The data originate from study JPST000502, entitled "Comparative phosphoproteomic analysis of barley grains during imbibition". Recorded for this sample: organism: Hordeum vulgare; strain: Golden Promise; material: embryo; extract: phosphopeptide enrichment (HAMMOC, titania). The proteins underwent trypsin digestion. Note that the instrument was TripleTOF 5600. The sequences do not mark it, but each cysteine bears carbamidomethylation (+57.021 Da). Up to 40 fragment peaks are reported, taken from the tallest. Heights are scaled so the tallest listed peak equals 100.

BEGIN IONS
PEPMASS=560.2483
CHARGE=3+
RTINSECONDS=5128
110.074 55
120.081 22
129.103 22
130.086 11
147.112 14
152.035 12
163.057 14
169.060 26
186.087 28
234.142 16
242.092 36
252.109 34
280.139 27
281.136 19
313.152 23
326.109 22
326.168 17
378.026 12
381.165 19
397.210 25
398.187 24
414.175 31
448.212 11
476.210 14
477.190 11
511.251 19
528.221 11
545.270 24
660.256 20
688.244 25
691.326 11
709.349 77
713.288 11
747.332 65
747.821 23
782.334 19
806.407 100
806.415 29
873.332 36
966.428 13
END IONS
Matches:
  GQFEHNCPPTNYSK: very strong
Mods: only the fixed ones
Formula: C72H103N21O24S
Calculated mass: 1677.7206 Da
Matched intensity: 65%
Cleavages seen: 8 of 13
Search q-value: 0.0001
Neutral mass: 1677.723 Da
Order taken from the database: G1-Q2, F3-N6, P9-T10
What each peak is: [(110.07, "Imm-H"), (120.08, "Imm-F"), (129.10, "y1-H2O"), (130.09, "y1-NH3"), (147.11, "y1"), (169.06, "b2-NH3"), (186.09, "b2"), (234.14, "y2"), (252.11, "HN internal"), (313.15, "PTN internal"), (397.21, "y3"), (414.18, "FEH internal"), (476.21, "PTNY internal"), (477.19, "b8-NH3²⁺"), (511.25, "y4"), (528.22, "FEHN internal"), (709.35, "y6"), (713.29, "b6"), (747.33, "y12²⁺"), (806.41, "y7"), (873.33, "b7"), (966.43, "y8")]